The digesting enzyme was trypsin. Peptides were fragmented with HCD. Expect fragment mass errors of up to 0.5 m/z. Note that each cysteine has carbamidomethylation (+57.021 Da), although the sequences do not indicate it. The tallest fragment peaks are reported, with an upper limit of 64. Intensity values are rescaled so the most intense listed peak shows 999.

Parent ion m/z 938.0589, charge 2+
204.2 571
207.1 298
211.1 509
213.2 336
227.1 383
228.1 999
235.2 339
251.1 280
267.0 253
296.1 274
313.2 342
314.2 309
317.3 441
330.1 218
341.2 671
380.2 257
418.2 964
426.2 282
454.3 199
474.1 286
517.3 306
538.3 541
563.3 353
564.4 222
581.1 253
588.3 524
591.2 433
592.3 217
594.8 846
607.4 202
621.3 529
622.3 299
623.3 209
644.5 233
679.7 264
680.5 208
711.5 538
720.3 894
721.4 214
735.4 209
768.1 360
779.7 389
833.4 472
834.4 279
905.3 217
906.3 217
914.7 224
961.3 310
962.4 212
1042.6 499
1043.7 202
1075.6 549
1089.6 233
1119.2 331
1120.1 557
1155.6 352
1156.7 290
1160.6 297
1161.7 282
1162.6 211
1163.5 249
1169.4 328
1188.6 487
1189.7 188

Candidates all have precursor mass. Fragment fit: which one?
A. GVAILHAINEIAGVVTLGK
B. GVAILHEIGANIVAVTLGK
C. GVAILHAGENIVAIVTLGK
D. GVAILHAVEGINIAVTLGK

B: GVAILHEIGANIVAVTLGK. Compare the matched b and y ions: 13 for A, 24 for B, 19 for C and 16 for D.

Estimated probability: 0.99
Fragment ions:
* 204.2 = y(2)+
* 317.3 = y(3)+
* 418.2 = y(4)+
* 517.3 = y(5)+
* 588.3 = y(6)+
* 1042.6 = y(11)+
* 1155.6 = y(12)+
* 711.5 = y(14)++
* 768.1 = y(15)++
* 228.1 = b(3)+
* 341.2 = b(4)+
* 454.3 = b(5)+
* 591.2 = b(6)+
* 720.3 = b(7)+
* 833.4 = b(8)+
* 1075.6 = b(11)+
* 538.3 = b(11)++
* 1188.6 = b(12)+
* 594.8 = b(12)++
* 644.5 = b(13)++
* 313.2 = a(4)+
* 426.2 = a(5)+
* 563.3 = a(6)+
* 1160.6 = a(12)+
* 592.3 = b(6)+ 13C
* 721.4 = b(7)+ 13C
* 834.4 = b(8)+ 13C
* 1043.7 = y(11)+ 13C
* 1156.7 = y(12)+ 13C
* 1189.7 = b(12)+ 13C